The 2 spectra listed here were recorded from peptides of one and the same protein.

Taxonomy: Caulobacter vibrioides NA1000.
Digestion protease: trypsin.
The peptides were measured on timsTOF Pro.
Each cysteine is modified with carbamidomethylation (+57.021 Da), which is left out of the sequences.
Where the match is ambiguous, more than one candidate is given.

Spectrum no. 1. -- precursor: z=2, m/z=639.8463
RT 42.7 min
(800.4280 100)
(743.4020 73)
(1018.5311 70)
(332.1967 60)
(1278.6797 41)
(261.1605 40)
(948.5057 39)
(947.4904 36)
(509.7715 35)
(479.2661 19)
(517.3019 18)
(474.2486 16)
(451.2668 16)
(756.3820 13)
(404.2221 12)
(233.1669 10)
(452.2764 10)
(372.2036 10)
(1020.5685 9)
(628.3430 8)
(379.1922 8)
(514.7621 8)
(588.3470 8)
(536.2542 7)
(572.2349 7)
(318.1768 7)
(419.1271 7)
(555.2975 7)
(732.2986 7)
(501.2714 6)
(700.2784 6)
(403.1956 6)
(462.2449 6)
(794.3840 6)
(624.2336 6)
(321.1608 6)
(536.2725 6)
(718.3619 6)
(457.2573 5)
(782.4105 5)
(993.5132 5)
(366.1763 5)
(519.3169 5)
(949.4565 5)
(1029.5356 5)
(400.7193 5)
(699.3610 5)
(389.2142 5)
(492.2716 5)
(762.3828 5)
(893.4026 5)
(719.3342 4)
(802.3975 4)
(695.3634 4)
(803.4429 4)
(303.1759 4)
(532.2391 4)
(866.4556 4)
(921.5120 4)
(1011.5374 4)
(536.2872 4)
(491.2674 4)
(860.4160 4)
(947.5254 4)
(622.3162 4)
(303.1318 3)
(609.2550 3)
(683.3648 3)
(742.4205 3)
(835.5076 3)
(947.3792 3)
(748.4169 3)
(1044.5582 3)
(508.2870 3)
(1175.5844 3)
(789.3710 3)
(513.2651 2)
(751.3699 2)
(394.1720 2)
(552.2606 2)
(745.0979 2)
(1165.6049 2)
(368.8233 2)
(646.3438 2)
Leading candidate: LFAFGPEITQR
Confidence in the match: firm
Peaks accounted for: 233.17: a2, 261.16: b2, 303.18: y2, 332.20: b3, 372.20: y6++, 400.72: y7++, 404.22: y3, 451.27: a4, 474.25: y8++, 479.27: b4, 509.77: y9++, 517.30: y4, 536.29: b5, 628.34: y5-H2O, 646.34: y5, 743.40: y6, 762.38: b7, 782.41: y7-H2O, 800.43: y7, 947.49: y8, 1018.53: y9, 1165.60: y10, 1278.68: prec

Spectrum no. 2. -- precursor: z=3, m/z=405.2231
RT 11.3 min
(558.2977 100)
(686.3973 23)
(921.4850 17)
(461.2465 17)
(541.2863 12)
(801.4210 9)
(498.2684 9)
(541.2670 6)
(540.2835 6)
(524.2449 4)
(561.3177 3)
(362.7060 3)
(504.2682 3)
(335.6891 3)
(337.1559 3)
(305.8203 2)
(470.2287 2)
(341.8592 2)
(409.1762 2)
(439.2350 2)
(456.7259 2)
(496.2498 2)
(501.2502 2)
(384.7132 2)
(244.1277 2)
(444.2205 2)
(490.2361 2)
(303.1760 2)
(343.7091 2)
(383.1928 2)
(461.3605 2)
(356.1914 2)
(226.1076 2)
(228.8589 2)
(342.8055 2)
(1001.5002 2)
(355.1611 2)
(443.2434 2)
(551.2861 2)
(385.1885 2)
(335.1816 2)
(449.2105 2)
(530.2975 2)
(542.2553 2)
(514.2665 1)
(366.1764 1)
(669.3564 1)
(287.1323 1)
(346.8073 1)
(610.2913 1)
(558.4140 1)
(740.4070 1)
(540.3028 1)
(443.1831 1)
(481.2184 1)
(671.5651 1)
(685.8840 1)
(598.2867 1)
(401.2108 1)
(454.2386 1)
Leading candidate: LVAEDKPGTGAR
Confidence in the match: firm
Peaks accounted for: 244.13: DK internal, 287.13: GTGA internal, 303.18: y3, 335.18: y7-NH3++, 401.21: y8++, 444.22: y5-NH3, 456.73: y9-H2O++, 461.25: y5, 501.25: y10++, 540.28: y6-H2O, 541.27: y6-NH3, 558.30: y6, 669.36: y7-NH3, 686.40: y7, 801.42: y8, 1001.50: y10

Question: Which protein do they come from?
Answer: M14 peptidase-family protein (CCNA_01036, A0A0H3C6B8).

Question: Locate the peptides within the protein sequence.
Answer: LVAEDKPGTGAR (313-324), LFAFGPEITQR (916-926).

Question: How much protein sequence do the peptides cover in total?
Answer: Covered residues: 23/949 (2%).